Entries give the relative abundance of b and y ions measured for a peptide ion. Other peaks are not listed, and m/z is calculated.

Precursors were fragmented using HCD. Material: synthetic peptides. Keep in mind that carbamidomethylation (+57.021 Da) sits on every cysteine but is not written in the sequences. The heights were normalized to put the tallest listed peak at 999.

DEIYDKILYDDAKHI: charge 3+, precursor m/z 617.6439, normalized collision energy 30
132.10 <150> (y1)
234.65 <50> (y4 2+)
245.08 <999> (b2)
269.16 <360> (y2)
292.16 <30> (y5 2+)
349.68 <30> (y6 2+)
358.16 <210> (b3)
397.26 <30> (y3)
431.21 <110> (y7 2+)
468.29 <100> (y4)
487.75 <60> (y8 2+)
521.22 <20> (b4)
583.32 <100> (y5)
608.34 <180> (y10 2+)
636.25 <40> (b5)
665.85 <260> (y11 2+)
698.35 <250> (y6)
747.39 <819> (y12 2+)
764.35 <60> (b6)
803.93 <450> (y13 2+)
860.41 <30> (b14 2+)
861.41 <370> (y7)
877.43 <180> (b7)
974.49 <270> (y8)
990.51 <110> (b8)
1087.58 <100> (y9)

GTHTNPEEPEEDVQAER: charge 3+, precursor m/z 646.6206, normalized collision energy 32
175.12 <150> (y1)
296.14 <140> (b3)
301.67 <10> (y5 2+)
304.16 <80> (y2)
304.64 <130> (b6 2+)
369.16 <90> (b7 2+)
375.20 <240> (y3)
397.18 <130> (b4)
433.69 <90> (b8 2+)
482.21 <40> (b9 2+)
503.26 <450> (y4)
511.23 <529> (b5)
536.75 <999> (y9 2+)
546.73 <20> (b10 2+)
602.33 <390> (y5)
608.28 <40> (b6)
714.32 <10> (y12 2+)
717.35 <460> (y6)
737.32 <280> (b7)
846.40 <749> (y7)
866.36 <669> (b8)
975.44 <420> (y8)
1072.49 <859> (y9)
1092.46 <40> (b10)
1201.53 <110> (y10)
1336.53 <40> (b12)
1435.60 <20> (b13)

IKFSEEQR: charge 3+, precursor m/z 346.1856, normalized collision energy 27
175.12 <240> (y1)
242.19 <70> (b2)
303.18 <879> (y2)
389.25 <30> (b3)
398.19 <50> (y6 2+)
432.22 <669> (y3)
462.23 <999> (y7 2+)
476.29 <40> (b4)
561.26 <230> (y4)
605.33 <40> (b5)
648.29 <789> (y5)
795.36 <729> (y6)